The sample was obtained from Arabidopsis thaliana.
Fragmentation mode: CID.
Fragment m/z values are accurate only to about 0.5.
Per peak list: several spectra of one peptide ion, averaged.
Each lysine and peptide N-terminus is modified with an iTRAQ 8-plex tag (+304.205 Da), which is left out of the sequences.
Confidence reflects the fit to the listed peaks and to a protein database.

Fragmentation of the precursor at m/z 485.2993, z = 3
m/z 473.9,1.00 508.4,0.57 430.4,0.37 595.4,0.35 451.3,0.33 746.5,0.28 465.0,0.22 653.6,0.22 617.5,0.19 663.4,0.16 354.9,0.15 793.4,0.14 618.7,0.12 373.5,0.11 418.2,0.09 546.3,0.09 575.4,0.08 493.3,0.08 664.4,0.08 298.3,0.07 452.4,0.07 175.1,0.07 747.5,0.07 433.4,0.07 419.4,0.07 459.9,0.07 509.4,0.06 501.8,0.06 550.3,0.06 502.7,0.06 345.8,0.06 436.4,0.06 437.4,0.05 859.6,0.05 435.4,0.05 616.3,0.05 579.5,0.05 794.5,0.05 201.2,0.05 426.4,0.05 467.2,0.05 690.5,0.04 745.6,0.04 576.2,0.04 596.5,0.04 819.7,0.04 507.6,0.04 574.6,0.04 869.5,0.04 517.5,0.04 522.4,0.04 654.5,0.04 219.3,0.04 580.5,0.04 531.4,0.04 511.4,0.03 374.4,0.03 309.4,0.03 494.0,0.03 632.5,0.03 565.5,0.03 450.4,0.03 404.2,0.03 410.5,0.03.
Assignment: QLAELSGK - 0.99
PTMs: only the fixed ones
Elemental formula: C50[13C]14H112N16[15N]2O19
Cleavages seen: 7 of 7
Protein: Phosphoglycerate kinase 3, cytosolic (PGK3, Q9SAJ4)
Protein positions: 342-349
Annotated peaks: y4++ = 354.9, b5++ = 430.4, y1 = 451.3, y1 13C = 452.4, b6-H2O++ = 465.0, b6++ = 473.9, b7-H2O++ = 493.3, y2 = 508.4, y2 13C = 509.4, y7++ = 511.4, b2 = 546.3, y3 = 595.4, y3 13C = 596.5, b3 = 617.5, b4 = 746.5, b4 13C = 747.5, b5 = 859.6